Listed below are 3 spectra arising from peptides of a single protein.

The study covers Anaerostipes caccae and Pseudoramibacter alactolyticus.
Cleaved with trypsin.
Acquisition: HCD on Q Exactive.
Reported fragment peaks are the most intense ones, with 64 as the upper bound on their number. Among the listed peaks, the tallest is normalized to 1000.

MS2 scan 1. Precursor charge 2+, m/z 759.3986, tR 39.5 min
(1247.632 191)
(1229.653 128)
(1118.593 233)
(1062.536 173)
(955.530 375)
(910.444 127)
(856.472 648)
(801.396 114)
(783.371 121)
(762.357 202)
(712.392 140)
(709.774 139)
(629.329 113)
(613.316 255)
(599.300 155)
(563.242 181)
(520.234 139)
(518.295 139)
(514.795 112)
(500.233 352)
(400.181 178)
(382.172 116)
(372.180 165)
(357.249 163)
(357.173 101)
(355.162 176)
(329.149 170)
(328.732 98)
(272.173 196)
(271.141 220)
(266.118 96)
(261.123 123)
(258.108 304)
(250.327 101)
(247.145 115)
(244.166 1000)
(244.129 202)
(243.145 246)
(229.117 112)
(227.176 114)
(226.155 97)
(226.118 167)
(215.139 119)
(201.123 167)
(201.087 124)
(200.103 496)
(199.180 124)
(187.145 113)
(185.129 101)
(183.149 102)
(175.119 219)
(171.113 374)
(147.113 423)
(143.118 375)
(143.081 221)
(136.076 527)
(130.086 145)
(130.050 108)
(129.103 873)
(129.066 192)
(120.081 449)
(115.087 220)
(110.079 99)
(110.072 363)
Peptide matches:
- AAGAEYVGAEELIPK, secure, 99%
Identified fragments: y1 = 147.113, y2 = 244.166, y3 = 357.249, y8 = 856.472, y9 = 955.530, y10 = 1118.593, y11 = 1247.632, b2 = 143.081, b3 = 200.103, b4 = 271.141, b5 = 400.181, b6 = 563.242, y1-H2O = 129.103, y1-NH3 = 130.086, y2-H2O = 226.155, y11-H2O = 1229.653, b5-H2O = 382.172, a2 = 115.087, a4 = 243.145, int GAE = 258.108, int VGAE = 357.173, Imm-Y = 136.076

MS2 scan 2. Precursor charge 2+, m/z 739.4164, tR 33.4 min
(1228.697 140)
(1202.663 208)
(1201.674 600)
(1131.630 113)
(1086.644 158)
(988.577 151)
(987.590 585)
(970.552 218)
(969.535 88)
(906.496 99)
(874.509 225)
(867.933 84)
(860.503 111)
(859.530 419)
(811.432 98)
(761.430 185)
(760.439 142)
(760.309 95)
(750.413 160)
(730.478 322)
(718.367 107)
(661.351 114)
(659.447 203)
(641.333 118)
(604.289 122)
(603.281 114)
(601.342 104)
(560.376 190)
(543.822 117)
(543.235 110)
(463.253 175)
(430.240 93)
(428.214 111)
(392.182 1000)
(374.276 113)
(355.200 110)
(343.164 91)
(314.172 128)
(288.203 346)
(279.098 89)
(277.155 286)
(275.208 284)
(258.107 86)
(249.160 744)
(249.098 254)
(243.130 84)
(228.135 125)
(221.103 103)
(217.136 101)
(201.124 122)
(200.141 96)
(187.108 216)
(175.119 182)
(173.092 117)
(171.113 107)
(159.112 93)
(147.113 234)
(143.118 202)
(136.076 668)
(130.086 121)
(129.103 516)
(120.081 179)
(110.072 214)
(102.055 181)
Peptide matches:
- LYDVQEAVSVVKK, secure, 99%
Identified fragments: y1 = 147.113, y2 = 275.208, y3 = 374.276, y5 = 560.376, y6 = 659.447, y7 = 730.478, y8 = 859.530, y9 = 987.590, y10 = 1086.644, y10^2 = 543.822, y11 = 1201.674, y11^2 = 601.342, b2 = 277.155, b3 = 392.182, y1-H2O = 129.103, y1-NH3 = 130.086, y9-NH3 = 970.552, a2 = 249.160, int AV-CO = 143.118, int VS-CO = 159.112, int AV = 171.113, int VS = 187.108, int VQ-CO = 200.141, int VQ = 228.135, int QE = 258.107, int YD = 279.098, int DVQ = 343.164, int VQEA = 428.214, Imm-E = 102.055, Imm-Y = 136.076

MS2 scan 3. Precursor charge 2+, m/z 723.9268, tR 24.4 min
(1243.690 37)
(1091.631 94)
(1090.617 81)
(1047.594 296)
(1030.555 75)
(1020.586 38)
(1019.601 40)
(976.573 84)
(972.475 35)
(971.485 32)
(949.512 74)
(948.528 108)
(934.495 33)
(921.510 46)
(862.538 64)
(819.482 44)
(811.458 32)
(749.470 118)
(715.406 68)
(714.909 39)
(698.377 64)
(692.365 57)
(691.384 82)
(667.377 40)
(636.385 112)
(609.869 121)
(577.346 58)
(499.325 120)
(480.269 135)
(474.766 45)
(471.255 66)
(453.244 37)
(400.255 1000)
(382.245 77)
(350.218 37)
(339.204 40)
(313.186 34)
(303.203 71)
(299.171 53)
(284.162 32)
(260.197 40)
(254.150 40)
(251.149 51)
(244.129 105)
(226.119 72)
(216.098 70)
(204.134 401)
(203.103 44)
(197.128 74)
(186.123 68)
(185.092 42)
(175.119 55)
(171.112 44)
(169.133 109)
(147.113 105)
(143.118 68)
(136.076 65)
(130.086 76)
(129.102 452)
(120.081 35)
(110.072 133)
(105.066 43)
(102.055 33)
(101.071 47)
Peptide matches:
- LDKNNIIHVPVGK, secure, 99%
Identified fragments: y1 = 147.113, y2 = 204.134, y3 = 303.203, y4 = 400.255, y5 = 499.325, y6 = 636.385, y7 = 749.470, y8 = 862.538, y11^2 = 609.869, y12^2 = 667.377, b4 = 471.255, b6 = 698.377, b7 = 811.458, b8 = 948.528, b8^2 = 474.766, b9 = 1047.594, y1-H2O = 129.102, y1-NH3 = 130.086, y2-H2O = 186.123, y4-H2O = 382.245, b3-H2O = 339.204, b4-H2O = 453.244, b9-NH3 = 1030.555, a9 = 1019.601, precursor-H2O^2 = 714.909, precursor-NH3^2 = 715.406, int VP-CO = 169.133, int VP = 197.128, int DK = 244.129, int IH = 251.149, int PVG = 254.150, int IHV = 350.218, Imm-H = 110.072

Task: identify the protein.
Large ribosomal subunit protein uL1 (rplA, B0MHB1, Anaerostipes caccae).

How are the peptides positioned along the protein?
LYDVQEAVSVVKK (27-39), AAGAEYVGAEELIPK (96-110), LDKNNIIHVPVGK (173-185).

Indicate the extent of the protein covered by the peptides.
41 of 238 amino acid residues (17%).